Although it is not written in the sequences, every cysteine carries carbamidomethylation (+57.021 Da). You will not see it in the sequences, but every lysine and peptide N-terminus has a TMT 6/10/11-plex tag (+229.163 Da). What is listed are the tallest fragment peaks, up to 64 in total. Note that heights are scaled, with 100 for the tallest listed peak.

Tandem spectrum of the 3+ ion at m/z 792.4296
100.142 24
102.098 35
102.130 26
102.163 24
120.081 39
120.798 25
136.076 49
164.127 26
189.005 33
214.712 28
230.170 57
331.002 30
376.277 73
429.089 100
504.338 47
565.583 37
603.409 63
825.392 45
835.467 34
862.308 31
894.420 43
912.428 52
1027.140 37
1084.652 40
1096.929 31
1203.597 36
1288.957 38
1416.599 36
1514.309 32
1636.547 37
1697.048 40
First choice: YSTDESITSLAEFVVQK
P(correct): 90%
Other contenders: n/a
Modified residues: only the fixed ones | Chemical formula: C101[13C]8H173N21[15N]2O35 | Calculated monoisotopic mass: 2374.2674 Da | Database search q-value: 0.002 | Organism: Rattus norvegicus
Peak identities: 120.081 (imm(F)) | 136.076 (imm(Y)) | 230.170 (whole tag) | 376.277 (y1) | 504.338 (y2) | 603.409 (y3) | 825.392 (b5) | 894.420 (b6-H2O) | 912.428 (b6)

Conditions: The sample material stems from Rattus norvegicus. Protease used: trypsin. Recorded on LTQ Orbitrap Elite.